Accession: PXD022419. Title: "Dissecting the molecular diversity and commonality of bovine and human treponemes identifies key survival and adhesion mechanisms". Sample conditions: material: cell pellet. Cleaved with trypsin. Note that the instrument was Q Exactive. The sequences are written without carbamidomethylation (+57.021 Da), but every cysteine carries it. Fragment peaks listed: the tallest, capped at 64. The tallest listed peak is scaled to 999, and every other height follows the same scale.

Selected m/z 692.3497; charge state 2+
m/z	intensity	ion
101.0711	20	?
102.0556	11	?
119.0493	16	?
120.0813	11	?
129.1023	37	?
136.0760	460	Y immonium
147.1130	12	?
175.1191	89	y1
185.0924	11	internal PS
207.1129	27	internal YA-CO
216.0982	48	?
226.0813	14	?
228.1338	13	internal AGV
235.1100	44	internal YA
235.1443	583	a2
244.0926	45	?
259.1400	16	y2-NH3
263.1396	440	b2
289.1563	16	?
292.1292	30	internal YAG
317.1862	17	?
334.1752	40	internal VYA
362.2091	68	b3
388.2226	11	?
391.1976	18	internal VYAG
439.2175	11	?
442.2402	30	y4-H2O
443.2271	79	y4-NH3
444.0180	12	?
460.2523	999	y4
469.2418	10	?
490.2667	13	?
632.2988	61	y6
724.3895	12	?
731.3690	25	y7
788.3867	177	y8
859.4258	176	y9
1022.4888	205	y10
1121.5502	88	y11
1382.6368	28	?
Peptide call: YVVYAGVGDPSTR
Posterior probability: 99%
Chemical formula: C62H94N16O20
Calculated monoisotopic mass: 1382.6830 Da
Precursor mass error: +1.3 ppm
Bond coverage: 8 of 12
Order not fixed by the main ion series: Y1-V2, G8-D9, P10-T12